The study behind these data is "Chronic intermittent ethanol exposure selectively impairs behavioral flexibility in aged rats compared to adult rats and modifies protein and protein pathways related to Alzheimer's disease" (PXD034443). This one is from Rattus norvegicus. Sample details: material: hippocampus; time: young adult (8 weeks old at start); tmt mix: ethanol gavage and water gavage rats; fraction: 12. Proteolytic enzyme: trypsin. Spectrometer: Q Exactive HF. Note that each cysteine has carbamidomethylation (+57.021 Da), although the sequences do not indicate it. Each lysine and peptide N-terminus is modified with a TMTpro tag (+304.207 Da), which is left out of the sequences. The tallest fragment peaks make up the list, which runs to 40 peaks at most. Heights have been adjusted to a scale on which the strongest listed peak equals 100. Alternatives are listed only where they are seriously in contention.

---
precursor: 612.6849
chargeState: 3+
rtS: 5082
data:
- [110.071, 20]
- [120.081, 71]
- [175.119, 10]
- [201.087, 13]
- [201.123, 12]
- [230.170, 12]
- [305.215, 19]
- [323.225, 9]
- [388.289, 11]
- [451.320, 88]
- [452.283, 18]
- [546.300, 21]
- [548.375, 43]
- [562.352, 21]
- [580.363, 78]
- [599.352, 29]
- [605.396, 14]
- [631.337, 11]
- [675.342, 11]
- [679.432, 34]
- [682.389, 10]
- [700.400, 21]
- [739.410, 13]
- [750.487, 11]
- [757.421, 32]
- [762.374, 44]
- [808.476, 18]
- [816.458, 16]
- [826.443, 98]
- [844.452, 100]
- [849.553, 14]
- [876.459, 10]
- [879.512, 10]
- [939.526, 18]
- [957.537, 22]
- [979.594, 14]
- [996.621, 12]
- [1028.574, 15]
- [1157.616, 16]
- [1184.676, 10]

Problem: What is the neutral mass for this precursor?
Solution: Multiplying (m/z − 1.00728) by 3 gives a neutral mass of 1835.033 Da.

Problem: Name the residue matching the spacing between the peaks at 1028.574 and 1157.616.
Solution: The separation is 129.042, consistent with glutamate (E) at residue mass 129.043.

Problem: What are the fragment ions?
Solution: F immonium (120.081), AE internal (201.087), SL internal (201.123), whole tag (305.215), y1 (451.320), b1 (452.283), y2-H2O (562.352), y2 (580.363), b2 (599.352), y3 (679.432), b3-H2O (682.389), b3 (700.400), b4-H2O (739.410), b4 (757.421), y4 (808.476), a5 (816.458), b5-H2O (826.443), b5 (844.452), y5 (879.512), b6-H2O (939.526), b6 (957.537), b7 (1028.574), b8 (1157.616)

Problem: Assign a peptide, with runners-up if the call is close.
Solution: {"FFTGSLAEVEK": "99%"}